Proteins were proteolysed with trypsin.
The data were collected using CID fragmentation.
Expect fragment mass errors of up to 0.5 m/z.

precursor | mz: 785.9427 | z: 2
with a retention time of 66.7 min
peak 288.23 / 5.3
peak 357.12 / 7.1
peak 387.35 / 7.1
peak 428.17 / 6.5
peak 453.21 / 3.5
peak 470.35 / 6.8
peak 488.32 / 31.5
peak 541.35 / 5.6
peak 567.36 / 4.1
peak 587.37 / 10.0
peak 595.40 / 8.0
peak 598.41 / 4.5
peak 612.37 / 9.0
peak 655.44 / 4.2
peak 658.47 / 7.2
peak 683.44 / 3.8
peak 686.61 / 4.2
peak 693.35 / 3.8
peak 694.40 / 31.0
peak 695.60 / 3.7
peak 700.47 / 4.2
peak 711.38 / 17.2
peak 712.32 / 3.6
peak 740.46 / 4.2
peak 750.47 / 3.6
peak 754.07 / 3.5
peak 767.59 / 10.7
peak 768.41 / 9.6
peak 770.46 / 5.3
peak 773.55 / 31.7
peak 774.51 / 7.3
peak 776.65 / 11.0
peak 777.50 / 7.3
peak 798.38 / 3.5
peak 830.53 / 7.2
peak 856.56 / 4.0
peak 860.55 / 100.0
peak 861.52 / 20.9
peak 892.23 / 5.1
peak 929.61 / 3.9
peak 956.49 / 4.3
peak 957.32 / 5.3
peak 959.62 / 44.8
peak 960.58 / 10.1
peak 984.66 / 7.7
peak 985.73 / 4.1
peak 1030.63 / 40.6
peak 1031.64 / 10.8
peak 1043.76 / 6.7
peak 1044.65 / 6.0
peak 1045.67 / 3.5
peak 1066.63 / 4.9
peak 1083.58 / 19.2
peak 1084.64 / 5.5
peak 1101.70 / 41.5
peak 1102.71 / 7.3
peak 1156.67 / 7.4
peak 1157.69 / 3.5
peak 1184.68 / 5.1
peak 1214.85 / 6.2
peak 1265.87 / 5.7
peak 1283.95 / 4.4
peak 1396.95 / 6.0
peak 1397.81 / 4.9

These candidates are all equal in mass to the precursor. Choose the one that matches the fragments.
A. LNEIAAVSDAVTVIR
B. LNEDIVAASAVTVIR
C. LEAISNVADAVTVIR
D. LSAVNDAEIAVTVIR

Option A, LNEIAAVSDAVTVIR.

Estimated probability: 99%
Interpreted peaks: 288.23 = y2 +IR, 387.35 = y3 +V, 488.32 = y4 +T, 587.37 = y5 +V, 658.47 = y6 +A, 773.55 = y7 +D, 860.55 = y8 +S, 959.62 = y9 +V, 1030.63 = y10 +A, 1101.70 = y11 +A, 1214.85 = y12 +I, 357.12 = b3 +LNE, 541.35 = b5 +IA, 612.37 = b6 +A, 711.38 = b7 +V, 798.38 = b8 +S, 984.66 = b10 +DA, 1083.58 = b11 +V, 1184.68 = b12 +T, 1396.95 = b14 +VI, 453.21 = b4-NH3, 595.40 = b6-NH3, 693.35 = b7-H2O, 694.40 = b7-NH3, 1066.63 = b11-NH3, 683.44 = a7, 770.46 = a8, 1156.67 = a12, 776.65 = precursor-H2O 2+, 695.60 = b7-NH3 13C, 712.32 = b7 13C, 774.51 = y7 13C, 861.52 = y8 13C, 960.58 = y9 13C, 985.73 = b10 13C, 1031.64 = y10 13C, 1102.71 = y11 13C, 1397.81 = b14 13C